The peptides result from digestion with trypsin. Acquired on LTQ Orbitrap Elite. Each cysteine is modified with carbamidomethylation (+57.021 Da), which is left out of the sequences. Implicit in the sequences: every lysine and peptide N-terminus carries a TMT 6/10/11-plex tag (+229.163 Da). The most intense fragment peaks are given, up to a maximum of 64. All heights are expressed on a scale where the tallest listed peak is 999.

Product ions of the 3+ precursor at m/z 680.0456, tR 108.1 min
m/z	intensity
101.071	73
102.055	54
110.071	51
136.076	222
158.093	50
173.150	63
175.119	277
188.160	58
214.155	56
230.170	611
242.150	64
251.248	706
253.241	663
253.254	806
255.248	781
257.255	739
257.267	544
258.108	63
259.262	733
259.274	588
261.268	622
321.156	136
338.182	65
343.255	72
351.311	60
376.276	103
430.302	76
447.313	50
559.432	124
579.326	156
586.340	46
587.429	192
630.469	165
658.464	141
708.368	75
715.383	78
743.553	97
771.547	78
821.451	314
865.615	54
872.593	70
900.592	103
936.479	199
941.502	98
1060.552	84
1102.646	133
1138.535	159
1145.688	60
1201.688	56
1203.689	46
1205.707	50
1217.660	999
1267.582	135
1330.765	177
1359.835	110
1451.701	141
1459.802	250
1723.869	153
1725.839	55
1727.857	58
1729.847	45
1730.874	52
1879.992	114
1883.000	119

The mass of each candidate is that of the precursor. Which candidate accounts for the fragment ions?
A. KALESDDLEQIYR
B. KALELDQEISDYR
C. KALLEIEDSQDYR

Answer: A (KALESDDLEQIYR). Matches (b and y ions) = 16 for A, 9 for B and 7 for C.

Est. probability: 99%
Labelled peaks:
y1	175.119
y2	338.182
y4	579.326
y5	708.368
y6	821.451
y7	936.479
y9	1138.535
y10	1267.582
y12	1451.701
b1	587.429
b2	658.464
b3	771.547
b4	900.592
b6	1102.646
b8	1330.765
b9	1459.802
y1-NH3	158.093
y2-NH3	321.156
a1	559.432
a2	630.469
a3	743.553
a4	872.593
imm. Q	101.071
imm. E	102.055
imm. Y	136.076
cleaved tag	230.170